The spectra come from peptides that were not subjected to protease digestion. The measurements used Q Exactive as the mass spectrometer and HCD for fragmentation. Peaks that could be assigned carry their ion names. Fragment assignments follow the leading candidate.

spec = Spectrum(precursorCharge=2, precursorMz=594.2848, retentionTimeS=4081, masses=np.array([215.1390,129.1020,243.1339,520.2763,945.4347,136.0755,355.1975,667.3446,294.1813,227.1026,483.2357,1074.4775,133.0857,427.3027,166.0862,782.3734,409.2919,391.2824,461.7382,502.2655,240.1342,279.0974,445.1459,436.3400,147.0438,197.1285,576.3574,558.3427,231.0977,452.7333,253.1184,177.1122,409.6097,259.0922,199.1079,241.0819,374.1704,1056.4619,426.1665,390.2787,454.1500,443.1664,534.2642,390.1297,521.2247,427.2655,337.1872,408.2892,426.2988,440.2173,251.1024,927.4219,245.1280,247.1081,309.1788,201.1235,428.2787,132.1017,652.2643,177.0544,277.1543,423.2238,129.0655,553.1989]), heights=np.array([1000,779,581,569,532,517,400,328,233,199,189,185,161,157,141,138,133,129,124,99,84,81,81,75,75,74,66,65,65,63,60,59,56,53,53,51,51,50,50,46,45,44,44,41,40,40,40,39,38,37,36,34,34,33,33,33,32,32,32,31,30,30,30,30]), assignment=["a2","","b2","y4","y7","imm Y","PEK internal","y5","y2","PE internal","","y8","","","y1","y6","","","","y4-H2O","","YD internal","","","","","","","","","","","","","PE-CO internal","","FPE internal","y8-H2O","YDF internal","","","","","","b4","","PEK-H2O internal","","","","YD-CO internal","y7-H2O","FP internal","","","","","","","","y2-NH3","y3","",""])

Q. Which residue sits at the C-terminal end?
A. The residue is phenylalanine (F).

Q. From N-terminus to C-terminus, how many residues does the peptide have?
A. 9 residues long.

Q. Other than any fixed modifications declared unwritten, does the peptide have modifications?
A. The answer is no.

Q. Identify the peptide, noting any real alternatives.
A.
1. LEYDFPEKF (confidence 0.99)

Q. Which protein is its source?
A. 3-phosphoinositide-dependent protein kinase 1 (PDPK1, O15530), residues 297 to 305; the same sequence is also encoded elsewhere (other genes: 1).